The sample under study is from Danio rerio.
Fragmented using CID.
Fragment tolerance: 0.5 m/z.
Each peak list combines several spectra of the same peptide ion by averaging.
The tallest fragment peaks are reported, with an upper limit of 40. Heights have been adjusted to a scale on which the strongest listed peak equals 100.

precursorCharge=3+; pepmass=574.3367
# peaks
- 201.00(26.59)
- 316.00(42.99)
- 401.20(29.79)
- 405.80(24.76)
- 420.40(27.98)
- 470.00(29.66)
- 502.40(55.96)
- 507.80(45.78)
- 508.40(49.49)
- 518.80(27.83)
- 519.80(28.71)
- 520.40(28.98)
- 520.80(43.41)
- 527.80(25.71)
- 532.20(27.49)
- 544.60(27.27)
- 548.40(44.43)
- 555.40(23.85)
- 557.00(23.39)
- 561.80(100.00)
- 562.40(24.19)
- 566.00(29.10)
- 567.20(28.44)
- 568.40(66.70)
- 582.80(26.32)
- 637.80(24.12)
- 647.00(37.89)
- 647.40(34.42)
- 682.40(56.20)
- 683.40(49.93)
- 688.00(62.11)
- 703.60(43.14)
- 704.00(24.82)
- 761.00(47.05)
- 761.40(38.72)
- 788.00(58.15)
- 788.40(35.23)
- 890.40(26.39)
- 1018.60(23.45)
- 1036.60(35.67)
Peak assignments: {"201.00": "b2", "316.00": "b3", "401.20": "a4", "405.80": "y8++", "507.80": "y14+++", "518.80": "y10++", "520.40": "b9++", "568.40": "precursor-H2O+++", "582.80": "y11++", "647.00": "y12++", "682.40": "y7", "703.60": "y13++", "761.00": "y14++", "788.00": "b15++", "1018.60": "y10-H2O", "1036.60": "y10"}
Best match: AEDIKKPEKPKPAAAK
How sure: 99%
Modifications: none
Calculated monoisotopic mass: 1719.9883 Da
Intensity explained: 41%